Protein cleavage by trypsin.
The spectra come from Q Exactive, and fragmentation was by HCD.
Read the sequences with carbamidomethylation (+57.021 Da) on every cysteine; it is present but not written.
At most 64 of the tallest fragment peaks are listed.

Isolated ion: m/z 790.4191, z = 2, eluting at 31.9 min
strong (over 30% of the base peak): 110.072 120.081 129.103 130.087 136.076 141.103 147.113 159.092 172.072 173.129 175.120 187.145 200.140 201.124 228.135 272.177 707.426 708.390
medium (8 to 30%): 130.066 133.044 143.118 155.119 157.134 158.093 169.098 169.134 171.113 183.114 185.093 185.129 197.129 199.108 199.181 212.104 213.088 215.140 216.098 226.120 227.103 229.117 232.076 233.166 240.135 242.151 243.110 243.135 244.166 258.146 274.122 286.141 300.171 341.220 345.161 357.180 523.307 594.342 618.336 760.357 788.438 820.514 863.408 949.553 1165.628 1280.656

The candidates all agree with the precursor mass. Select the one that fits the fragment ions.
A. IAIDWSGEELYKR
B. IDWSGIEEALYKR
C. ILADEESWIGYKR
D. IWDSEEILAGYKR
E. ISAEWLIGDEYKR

D.

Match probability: 99%
Fragment ions: imm(Y) at 136.08, y1-NH3 at 158.09, imm(W) at 159.09, y1 at 175.12, int LAG at 242.15, a2 at 272.18, b2 at 300.17, y4 at 523.31, y5 at 594.34, y6 at 707.43, y7 at 820.51, y8 at 949.55, y10 at 1165.63, y11 at 1280.66